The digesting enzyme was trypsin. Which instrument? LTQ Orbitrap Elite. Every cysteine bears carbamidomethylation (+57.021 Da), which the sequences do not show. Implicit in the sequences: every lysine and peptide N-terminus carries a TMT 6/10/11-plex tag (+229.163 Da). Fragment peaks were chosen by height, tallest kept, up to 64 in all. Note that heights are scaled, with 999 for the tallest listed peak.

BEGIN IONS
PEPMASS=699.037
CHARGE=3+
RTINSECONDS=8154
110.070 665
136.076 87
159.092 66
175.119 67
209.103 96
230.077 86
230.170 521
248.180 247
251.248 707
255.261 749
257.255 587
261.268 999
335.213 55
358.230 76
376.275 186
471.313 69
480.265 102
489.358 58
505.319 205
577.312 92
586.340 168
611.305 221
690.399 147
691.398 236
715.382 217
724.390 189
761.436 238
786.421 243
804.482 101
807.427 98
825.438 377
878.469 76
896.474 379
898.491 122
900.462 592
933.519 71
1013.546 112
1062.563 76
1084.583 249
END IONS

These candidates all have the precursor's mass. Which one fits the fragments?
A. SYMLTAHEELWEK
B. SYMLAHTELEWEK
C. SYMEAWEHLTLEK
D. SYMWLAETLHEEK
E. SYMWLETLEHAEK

The answer is SYMLTAHEELWEK, option A. The number of matched b and y ions is 11 for A, 8 for B, 4 for C, 4 for D and 4 for E.

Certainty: 0.99
Labelled peaks: imm(H) = 110.070, imm(Y) = 136.076, imm(W) = 159.092, whole tag = 230.170, y(1) = 376.275, b(2) = 480.265, y(2) = 505.319, b(3) = 611.305, y(3) = 691.398, b(4) = 724.390, y(4) = 804.482, b(5)-H2O = 807.427, b(5) = 825.438, b(6)-H2O = 878.469, b(6) = 896.474, y(5) = 933.519, y(6) = 1062.563